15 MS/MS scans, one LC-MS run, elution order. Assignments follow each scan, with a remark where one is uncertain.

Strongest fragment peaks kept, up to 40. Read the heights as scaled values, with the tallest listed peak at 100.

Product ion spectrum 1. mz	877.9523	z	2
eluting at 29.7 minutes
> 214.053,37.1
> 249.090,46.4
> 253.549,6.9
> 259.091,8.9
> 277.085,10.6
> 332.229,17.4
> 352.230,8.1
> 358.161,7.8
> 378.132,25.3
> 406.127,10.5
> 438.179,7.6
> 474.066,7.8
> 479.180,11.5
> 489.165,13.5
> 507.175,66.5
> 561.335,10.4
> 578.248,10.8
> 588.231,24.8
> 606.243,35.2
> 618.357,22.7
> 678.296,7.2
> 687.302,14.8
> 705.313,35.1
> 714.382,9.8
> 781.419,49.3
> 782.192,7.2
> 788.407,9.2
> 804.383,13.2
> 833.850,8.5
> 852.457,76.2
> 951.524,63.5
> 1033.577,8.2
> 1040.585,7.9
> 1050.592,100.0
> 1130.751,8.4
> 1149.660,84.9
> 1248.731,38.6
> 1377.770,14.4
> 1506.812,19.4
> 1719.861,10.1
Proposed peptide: TM(+15.99)EEVVVVAYGTQK(+57.02)K
Confidence: medium
Next best: none in contention
Identified fragments:
332.229 → y2
561.335 → y4
618.357 → y5
781.419 → y6
852.457 → y7
951.524 → y8
1050.592 → y9
1149.660 → y10
1248.731 → y11
1377.770 → y12
1506.812 → y13
249.090 → b2
378.132 → b3
507.175 → b4
606.243 → b5
705.313 → b6
804.383 → b7
489.165 → b4-18
588.231 → b5-18
687.302 → b6-18
479.180 → a4
578.248 → a5
259.091 → int. EE
277.085 → int. M(+15.99)E
358.161 → int. EEV
406.127 → int. M(+15.99)EE

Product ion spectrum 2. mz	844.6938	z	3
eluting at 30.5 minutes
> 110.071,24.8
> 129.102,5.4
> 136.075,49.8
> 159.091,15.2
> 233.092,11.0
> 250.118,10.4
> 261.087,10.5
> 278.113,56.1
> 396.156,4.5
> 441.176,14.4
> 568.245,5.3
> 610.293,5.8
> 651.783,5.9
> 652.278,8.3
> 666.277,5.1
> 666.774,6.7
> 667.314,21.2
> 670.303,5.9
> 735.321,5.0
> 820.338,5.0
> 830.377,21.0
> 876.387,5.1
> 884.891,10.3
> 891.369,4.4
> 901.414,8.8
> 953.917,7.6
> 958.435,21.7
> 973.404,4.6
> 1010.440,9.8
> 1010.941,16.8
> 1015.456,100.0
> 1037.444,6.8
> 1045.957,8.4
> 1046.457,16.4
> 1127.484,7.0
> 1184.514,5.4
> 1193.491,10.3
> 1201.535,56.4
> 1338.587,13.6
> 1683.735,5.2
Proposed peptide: YNYAGGHSGTAN(+0.98)HWGGAYGGSFGSR
Confidence: very low
Next best: YNYAGGHSGTANHWGGAYGGSFGSR with an M+1 precursor - very low
The extra dalton could be deamidation or an isotope peak.
Identified fragments for the first candidate:
610.293 → y6
667.314 → y7
830.377 → y8
901.414 → y9
958.435 → y10
1015.456 → y11
1201.535 → y12
1338.587 → y13
953.917 → y19(2+)
1010.941 → y21(2+)
1046.457 → y22(2+)
278.113 → b2
441.176 → b3
666.277 → b13(2+)
1184.514 → y12-17
1037.444 → y22-18(2+)
261.087 → b2-17
250.118 → a2
110.071 → Imm-H
136.075 → Imm-Y
159.091 → Imm-W
666.774 → b13(2+) iso1

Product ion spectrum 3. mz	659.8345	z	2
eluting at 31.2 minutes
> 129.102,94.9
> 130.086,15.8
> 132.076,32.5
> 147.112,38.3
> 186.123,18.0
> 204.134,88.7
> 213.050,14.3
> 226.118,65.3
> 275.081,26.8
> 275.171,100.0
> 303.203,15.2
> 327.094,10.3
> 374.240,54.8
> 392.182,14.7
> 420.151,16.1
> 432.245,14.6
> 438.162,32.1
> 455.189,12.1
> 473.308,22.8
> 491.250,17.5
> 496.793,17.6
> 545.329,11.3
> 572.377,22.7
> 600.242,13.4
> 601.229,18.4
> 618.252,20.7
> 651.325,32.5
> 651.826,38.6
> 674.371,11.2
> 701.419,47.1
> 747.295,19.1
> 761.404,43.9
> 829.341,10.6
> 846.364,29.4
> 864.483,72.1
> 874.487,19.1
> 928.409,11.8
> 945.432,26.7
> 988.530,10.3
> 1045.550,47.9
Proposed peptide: DN(-17.03)NKYEVVVAGK
Confidence: low
Next best: DNN(-17.03)KYEVVVAGK - very low
Too few site-determining ions to place the modification firmly.
Identified fragments for the first candidate:
147.112 → y1
204.134 → y2
275.171 → y3
374.240 → y4
473.308 → y5
572.377 → y6
701.419 → y7
864.483 → y8
496.793 → y9(2+)
213.050 → b2
327.094 → b3
455.189 → b4
618.252 → b5
747.295 → b6
846.364 → b7
945.432 → b8
129.102 → y1-18
130.086 → y1-17
186.123 → y2-18
438.162 → b4-17
600.242 → b5-18
601.229 → b5-17
829.341 → b7-17
928.409 → b8-17
651.325 → precursor-17(2+)
392.182 → int. YEV
491.250 → int. YEVV
651.826 → precursor-17(2+) iso1

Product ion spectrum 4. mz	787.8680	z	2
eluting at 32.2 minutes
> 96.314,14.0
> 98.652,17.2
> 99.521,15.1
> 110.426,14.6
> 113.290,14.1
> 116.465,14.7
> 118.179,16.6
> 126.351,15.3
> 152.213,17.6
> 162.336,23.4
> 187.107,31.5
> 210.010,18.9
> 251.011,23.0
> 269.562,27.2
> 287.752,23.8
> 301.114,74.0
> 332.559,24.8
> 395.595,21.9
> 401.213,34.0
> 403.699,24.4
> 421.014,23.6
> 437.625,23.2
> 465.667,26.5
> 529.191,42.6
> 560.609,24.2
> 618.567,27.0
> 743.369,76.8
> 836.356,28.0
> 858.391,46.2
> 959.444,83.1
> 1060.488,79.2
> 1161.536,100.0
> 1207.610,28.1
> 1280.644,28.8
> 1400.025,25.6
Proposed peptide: DGQLTTTN(+0.98)DNLPER
Confidence: fairly high
Next best: none in contention
Identified fragments:
401.213 → y3
743.369 → y6
858.391 → y7
959.444 → y8
1060.488 → y9
1161.536 → y10
301.114 → b3

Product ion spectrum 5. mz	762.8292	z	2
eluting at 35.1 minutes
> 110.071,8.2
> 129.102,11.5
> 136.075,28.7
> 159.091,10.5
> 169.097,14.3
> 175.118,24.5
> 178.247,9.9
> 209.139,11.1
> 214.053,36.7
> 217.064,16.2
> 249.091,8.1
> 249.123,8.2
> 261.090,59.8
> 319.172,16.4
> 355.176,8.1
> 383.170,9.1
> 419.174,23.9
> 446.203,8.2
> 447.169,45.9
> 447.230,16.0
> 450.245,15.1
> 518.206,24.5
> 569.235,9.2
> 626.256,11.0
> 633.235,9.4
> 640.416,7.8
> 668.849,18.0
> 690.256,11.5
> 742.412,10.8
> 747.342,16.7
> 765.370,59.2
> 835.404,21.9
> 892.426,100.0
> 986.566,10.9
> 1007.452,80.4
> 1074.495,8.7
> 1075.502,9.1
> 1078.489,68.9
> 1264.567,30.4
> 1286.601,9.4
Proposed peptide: (+27.99)-TMWADGAPGYQSGR
Confidence: medium
Next best: T(+27.99)MWADGAPGYQSGR - very low
Too few site-determining ions to place the modification firmly.
Identified fragments for the first candidate:
175.118 → y1
319.172 → y3
447.230 → y4
835.404 → y8
892.426 → y9
1007.452 → y10
1078.489 → y11
1264.567 → y12
261.090 → b2
447.169 → b3
518.206 → b4
633.235 → b5
690.256 → b6
747.342 → y7-17
419.174 → a3
169.097 → int. AP
446.203 → int. PGYQ
136.075 → Imm-Y
159.091 → Imm-W

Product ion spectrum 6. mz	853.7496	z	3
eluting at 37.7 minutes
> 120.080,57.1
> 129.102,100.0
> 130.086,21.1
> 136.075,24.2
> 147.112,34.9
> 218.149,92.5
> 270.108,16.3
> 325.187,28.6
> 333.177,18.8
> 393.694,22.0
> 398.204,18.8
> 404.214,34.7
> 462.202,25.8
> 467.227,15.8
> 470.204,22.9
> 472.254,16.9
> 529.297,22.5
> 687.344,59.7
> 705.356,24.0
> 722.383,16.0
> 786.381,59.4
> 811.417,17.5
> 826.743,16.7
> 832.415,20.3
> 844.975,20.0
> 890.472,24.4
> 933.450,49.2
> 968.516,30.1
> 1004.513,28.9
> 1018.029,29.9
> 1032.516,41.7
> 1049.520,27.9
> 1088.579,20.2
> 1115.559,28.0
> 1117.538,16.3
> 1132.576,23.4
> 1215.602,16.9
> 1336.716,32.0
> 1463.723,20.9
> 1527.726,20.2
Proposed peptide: KM(+15.99)DAPQVFVFTM(+31.99)QNGKWVADAK
Confidence: very low
Next best: KM(+15.99)DAPQVFVFTMQNGKW(+31.99)VADAK - very low
Too few site-determining ions to place the modification firmly.
Identified fragments for the first candidate:
147.112 → y1
218.149 → y2
333.177 → y3
404.214 → y4
1527.726 → y13
1049.520 → y18(2+)
462.202 → b4
786.381 → b7
393.694 → b7(2+)
933.450 → b8
467.227 → b8(2+)
1032.516 → b9
129.102 → y1-18
130.086 → y1-17
398.204 → b4-64
722.383 → b7-64
968.516 → b9-64
832.415 → precursor-64(3+)
325.187 → int. PQV
472.254 → int. PQVF
120.080 → Imm-F

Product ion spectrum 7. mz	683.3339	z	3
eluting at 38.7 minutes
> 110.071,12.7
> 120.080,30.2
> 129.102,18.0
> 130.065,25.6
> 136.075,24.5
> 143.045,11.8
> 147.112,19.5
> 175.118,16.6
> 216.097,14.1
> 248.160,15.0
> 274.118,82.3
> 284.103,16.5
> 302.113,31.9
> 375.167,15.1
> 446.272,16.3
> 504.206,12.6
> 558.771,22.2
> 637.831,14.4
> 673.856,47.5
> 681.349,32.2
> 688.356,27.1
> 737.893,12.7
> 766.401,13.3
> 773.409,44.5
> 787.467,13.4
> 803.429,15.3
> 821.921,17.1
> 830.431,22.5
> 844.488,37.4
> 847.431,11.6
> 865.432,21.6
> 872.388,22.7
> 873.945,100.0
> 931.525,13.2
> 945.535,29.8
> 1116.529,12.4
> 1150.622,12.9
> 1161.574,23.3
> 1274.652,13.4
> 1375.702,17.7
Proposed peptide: DWSNGLTLDDKEIDKE(+14.02)R
Confidence: medium
Next best: none in contention
Identified fragments:
175.118 → y1
446.272 → y3
803.429 → y6
931.525 → y7
1161.574 → y9
1274.652 → y10
637.831 → y10(2+)
1375.702 → y11
688.356 → y11(2+)
773.409 → y13(2+)
830.431 → y14(2+)
873.945 → y15(2+)
302.113 → b2
821.921 → y14-17(2+)
865.432 → y15-17(2+)
284.103 → b2-18
274.118 → a2

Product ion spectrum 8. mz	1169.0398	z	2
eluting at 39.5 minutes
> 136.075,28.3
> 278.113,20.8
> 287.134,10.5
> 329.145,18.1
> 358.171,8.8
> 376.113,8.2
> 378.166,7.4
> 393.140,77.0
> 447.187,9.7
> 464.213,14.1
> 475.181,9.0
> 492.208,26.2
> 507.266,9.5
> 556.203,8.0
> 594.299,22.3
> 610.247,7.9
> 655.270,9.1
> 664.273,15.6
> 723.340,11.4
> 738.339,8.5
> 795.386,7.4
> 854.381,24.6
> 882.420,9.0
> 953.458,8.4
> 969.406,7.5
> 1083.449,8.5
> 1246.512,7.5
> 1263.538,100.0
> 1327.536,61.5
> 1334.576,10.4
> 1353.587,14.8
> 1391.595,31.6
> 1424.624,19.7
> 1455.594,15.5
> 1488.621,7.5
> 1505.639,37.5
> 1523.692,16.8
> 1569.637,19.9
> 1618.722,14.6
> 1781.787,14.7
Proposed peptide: TGQAWNGVVAGNNDASLM(+31.99)GSDIK
Confidence: low
Next best: none in contention
Identified fragments:
795.386 → y7
882.420 → y8
953.458 → y9
1353.587 → y13
1424.624 → y14
1523.692 → y15
287.134 → b3
358.171 → b4

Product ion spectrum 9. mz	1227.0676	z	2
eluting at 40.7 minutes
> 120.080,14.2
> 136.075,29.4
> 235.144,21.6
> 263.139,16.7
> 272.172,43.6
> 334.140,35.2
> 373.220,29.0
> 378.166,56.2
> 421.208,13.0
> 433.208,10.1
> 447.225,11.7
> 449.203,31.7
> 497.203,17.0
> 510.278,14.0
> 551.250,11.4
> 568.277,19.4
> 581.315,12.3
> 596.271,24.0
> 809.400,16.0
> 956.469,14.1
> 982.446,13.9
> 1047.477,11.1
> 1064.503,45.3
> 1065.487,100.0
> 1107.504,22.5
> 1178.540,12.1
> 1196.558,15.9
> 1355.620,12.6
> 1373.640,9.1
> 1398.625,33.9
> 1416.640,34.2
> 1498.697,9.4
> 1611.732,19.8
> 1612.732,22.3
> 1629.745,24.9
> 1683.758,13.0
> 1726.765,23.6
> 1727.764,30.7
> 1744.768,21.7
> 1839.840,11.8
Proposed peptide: YVDAFIDGGVGYTHFNN(+0.98)AHTPR with an M+1 precursor
Confidence: low
Next best: YVDAFIDGGVGYTHFNNAHTPR with an M+2 precursor - very low; YVDAFIDGGVGYTHFN(+0.98)NAHTPR with an M+1 precursor - very low
The extra dalton could be deamidation or an isotope peak.
Identified fragments for the first candidate:
272.172 → y2
373.220 → y3
510.278 → y4
581.315 → y5
263.139 → b2
378.166 → b3
449.203 → b4
596.271 → b5
1178.540 → y10-17
1398.625 → y12-17
1611.732 → y15-17
1726.765 → y16-17
1839.840 → y17-17
235.144 → a2
421.208 → a4
568.277 → a5
334.140 → int. DAF
433.208 → int. VDAF
447.225 → int. DAFI
120.080 → Imm-F
136.075 → Imm-Y
1612.732 → y15-17 iso1
1727.764 → y16-17 iso1

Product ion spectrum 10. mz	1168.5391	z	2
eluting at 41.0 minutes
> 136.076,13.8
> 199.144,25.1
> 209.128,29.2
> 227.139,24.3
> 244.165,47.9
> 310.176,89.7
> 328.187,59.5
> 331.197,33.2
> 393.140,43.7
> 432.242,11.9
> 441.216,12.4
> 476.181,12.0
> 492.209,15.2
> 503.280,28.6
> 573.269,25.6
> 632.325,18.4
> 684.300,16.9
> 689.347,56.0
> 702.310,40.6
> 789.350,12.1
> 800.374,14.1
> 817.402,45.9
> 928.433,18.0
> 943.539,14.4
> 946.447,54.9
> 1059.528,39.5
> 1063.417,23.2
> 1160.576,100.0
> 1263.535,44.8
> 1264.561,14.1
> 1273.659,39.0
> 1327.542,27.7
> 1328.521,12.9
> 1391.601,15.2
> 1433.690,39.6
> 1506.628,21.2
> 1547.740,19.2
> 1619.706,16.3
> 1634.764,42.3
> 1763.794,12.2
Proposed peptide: (+26.02)-LSTMNESNC(+57.02)ITLEQGEATSPK
Confidence: fairly high
Next best: none in contention
Identified fragments:
244.165 → y2
331.197 → y3
432.242 → y4
503.280 → y5
632.325 → y6
689.347 → y7
817.402 → y8
946.447 → y9
1059.528 → y10
1160.576 → y11
1273.659 → y12
1433.690 → y13
1547.740 → y14
1634.764 → y15
1763.794 → y16
227.139 → b2
328.187 → b3
573.269 → b5
702.310 → b6
789.350 → b7
1063.417 → b9
800.374 → y8-17
928.433 → y9-18
209.128 → b2-18
310.176 → b3-18
441.216 → b4-18
684.300 → b6-18
199.144 → a2
476.181 → int. TMNE

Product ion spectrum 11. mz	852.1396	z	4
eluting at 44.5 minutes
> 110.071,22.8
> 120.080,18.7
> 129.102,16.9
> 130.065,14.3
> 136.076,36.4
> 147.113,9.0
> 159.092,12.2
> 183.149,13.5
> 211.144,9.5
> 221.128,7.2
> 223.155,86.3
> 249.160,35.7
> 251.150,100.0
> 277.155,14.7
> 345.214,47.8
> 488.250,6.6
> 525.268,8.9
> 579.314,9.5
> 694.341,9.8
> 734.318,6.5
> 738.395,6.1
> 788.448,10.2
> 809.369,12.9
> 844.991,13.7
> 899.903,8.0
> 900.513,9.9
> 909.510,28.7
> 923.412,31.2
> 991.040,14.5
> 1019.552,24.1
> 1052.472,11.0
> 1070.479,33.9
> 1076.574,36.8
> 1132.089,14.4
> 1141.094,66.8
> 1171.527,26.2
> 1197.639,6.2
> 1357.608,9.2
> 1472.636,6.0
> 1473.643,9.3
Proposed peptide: unknown

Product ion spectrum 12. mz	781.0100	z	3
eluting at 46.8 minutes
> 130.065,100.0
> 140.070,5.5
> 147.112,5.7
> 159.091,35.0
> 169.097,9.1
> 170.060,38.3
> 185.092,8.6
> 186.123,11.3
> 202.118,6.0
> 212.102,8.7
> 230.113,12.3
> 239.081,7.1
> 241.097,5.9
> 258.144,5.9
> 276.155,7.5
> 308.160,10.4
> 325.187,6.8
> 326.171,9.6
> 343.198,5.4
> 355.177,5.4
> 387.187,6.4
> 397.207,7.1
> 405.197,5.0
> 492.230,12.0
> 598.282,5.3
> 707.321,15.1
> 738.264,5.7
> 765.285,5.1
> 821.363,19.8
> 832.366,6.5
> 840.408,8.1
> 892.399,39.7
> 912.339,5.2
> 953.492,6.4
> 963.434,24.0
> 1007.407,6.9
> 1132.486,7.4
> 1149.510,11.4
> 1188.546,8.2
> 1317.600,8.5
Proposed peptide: QTLASDIEIPAWAANSQSEEK + an iron(III) ion in place of three protons (+52.911 Da) (site open)
Confidence: fairly high
Next best: none in contention
Identified fragments:
147.112 → y1
276.155 → y2
405.197 → y3
492.230 → y4
707.321 → y6
821.363 → y7
892.399 → y8
963.434 → y9
1149.510 → y10
1317.600 → y12
230.113 → b2
343.198 → b3
258.144 → y2-18
387.187 → y3-18
1132.486 → y10-17
212.102 → b2-18
325.187 → b3-18
326.171 → b3-17
397.207 → b4-17
202.118 → a2
169.097 → int. PA
355.177 → int. PAW
159.091 → Imm-W

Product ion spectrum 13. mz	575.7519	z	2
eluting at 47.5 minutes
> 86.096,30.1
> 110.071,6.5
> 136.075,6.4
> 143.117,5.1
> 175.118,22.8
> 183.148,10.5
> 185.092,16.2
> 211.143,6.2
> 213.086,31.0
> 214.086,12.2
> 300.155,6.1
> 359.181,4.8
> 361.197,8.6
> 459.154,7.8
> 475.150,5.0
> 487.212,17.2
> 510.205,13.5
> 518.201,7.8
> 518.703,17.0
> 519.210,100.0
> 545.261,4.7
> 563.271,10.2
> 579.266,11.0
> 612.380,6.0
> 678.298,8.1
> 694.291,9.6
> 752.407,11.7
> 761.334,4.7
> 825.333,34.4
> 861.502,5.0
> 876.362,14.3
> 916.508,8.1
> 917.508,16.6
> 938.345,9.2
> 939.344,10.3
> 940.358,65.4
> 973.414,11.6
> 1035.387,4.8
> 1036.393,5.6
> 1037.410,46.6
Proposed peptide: IPDMDW(+31.99)WR
Confidence: fairly high
Next best: IPDMDWW(+31.99)R - very low
Too few site-determining ions to place the modification firmly.
Identified fragments for the first candidate:
175.118 → y1
361.197 → y2
579.266 → y3
694.291 → y4
825.333 → y5
940.358 → y6
1037.410 → y7
519.210 → y7(2+)
211.143 → b2
510.205 → y7-18(2+)
183.148 → a2
185.092 → int. PD-28
213.086 → int. PD
459.154 → int. PDMD
86.096 → Imm-L/I

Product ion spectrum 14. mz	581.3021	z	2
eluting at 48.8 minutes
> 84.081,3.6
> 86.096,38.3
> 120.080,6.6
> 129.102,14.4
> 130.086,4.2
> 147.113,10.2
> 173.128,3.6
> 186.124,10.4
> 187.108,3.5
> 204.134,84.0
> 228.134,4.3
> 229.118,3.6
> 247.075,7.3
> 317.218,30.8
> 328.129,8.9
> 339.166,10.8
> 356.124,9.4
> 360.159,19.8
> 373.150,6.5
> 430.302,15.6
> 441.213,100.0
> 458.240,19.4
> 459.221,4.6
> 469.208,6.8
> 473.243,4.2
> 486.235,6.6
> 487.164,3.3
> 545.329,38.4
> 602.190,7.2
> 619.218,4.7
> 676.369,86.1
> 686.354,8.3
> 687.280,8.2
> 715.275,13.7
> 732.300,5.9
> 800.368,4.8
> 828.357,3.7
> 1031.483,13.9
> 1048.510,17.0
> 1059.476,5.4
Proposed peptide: LD(-18.01)QFMDLIGK
Confidence: medium
Next best: none in contention
Identified fragments:
147.113 → y1
204.134 → y2
317.218 → y3
430.302 → y4
545.329 → y5
676.369 → y6
1048.510 → y9
339.166 → b3
486.235 → b4
732.300 → b6
129.102 → y1-18
130.086 → y1-17
186.124 → y2-18
187.108 → y2-17
1031.483 → y9-17
469.208 → b4-17
715.275 → b6-17
828.357 → b7-17
458.240 → a4
229.118 → int. DL
247.075 → int. MD
360.159 → int. MDL
373.150 → int. D(-18.01)QF
473.243 → int. MDLI
84.081 → Imm-K-17
86.096 → Imm-L/I
120.080 → Imm-F

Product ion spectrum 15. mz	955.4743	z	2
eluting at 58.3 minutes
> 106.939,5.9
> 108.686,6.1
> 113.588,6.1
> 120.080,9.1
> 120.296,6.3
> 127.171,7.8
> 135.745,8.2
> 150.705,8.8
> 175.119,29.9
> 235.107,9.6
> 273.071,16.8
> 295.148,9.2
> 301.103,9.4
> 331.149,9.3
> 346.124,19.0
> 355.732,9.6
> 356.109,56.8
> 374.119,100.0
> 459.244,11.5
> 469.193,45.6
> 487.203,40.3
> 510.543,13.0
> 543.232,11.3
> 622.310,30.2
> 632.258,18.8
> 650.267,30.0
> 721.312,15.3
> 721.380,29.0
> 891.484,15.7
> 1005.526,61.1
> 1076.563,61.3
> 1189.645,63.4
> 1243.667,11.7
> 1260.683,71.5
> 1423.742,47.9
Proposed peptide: (+42.01)-DDTLYALANGIVYFHR
Confidence: fairly high
Next best: none in contention
Identified fragments:
175.119 → y1
459.244 → y3
622.310 → y4
721.380 → y5
891.484 → y7
1005.526 → y8
1076.563 → y9
1189.645 → y10
1260.683 → y11
1423.742 → y12
273.071 → b2
374.119 → b3
487.203 → b4
650.267 → b5
295.148 → y2-17
1243.667 → y11-17
356.109 → b3-18
469.193 → b4-18
632.258 → b5-18
346.124 → a3
235.107 → int. YA
120.080 → Imm-F

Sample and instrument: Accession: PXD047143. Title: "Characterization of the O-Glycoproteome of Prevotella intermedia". Taxon: Prevotella intermedia ATCC 25611 = DSM 20706. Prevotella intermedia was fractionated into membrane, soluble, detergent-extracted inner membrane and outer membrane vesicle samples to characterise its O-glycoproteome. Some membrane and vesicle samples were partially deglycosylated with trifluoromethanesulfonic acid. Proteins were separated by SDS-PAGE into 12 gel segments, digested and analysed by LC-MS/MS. Proteins were digested with trypsin. Instrument = Orbitrap Fusion Lumos.